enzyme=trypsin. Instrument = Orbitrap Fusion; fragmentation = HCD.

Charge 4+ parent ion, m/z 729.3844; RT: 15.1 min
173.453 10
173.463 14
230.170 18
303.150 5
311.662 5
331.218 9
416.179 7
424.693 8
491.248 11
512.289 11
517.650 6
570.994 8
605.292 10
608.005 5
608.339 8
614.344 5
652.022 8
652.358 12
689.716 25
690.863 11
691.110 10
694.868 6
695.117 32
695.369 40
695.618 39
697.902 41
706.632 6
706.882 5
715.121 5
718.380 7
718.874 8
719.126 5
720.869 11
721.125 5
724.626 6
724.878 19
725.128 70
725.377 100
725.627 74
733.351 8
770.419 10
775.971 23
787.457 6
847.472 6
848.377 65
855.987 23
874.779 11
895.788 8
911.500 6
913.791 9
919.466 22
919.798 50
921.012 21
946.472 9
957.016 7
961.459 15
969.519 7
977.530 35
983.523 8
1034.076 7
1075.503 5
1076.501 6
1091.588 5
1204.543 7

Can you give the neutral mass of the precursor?
A neutral mass of 2913.508 Da follows from (m/z − 1.00728) × 4.

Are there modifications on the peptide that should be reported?
Yes, the peptide has a TMT 6/10/11-plex tag on the N-terminus, carbamidomethylation on C2, carbamidomethylation on C9, a TMT 6/10/11-plex tag on K12, carbamidomethylation on C16 and a TMT 6/10/11-plex tag on K17.

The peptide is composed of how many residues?
It contains 18 residues.

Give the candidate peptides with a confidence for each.
(tmt)-TC(cam)NQDLNEC(cam)GLK(tmt)PRPC(cam)K(tmt)H - confident

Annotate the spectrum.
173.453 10 unknown
173.463 14 unknown
230.170 18 cleaved tag
303.150 5 unknown
311.662 5 unknown
331.218 9 b1
416.179 7 unknown
424.693 8 unknown
491.248 11 b2
512.289 11 y6 2+
517.650 6 y9 3+
570.994 8 y10 3+
605.292 10 b3
608.005 5 unknown
608.339 8 unknown
614.344 5 unknown
652.022 8 y12 3+
652.358 12 y12 3+ M+1
689.716 25 y13 3+
690.863 11 unknown
691.110 10 unknown
694.868 6 unknown
695.117 32 unknown
695.369 40 unknown
695.618 39 unknown
697.902 41 unknown
706.632 6 unknown
706.882 5 unknown
715.121 5 unknown
718.380 7 unknown
718.874 8 unknown
719.126 5 unknown
720.869 11 unknown
721.125 5 unknown
724.626 6 unknown
724.878 19 p-H2O 4+
725.128 70 p-NH3 4+
725.377 100 p-NH3 4+ M+1
725.627 74 p-NH3 4+ M+2
733.351 8 b4
770.419 10 y4
775.971 23 y9 2+
787.457 6 unknown
847.472 6 y10-NH3 2+
848.377 65 b5
855.987 23 y10 2+
874.779 11 unknown
895.788 8 unknown
911.500 6 y11-H2O 2+
913.791 9 unknown
919.466 22 unknown
919.798 50 unknown
921.012 21 unknown
946.472 9 b12 2+
957.016 7 unknown
961.459 15 b6
969.519 7 unknown
977.530 35 y12 2+
983.523 8 unknown
1034.076 7 y13 2+
1075.503 5 b7
1076.501 6 b7 M+1
1091.588 5 y14 2+
1204.543 7 b8

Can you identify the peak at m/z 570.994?
The ion at m/z 570.994 is y10 3+, corresponding to the last 10 residues (CGLKPRPCKH), charge 3+.

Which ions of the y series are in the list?
y4, y6, y9, y10, y12, y13 and y14.

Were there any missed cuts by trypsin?
1 (after K17).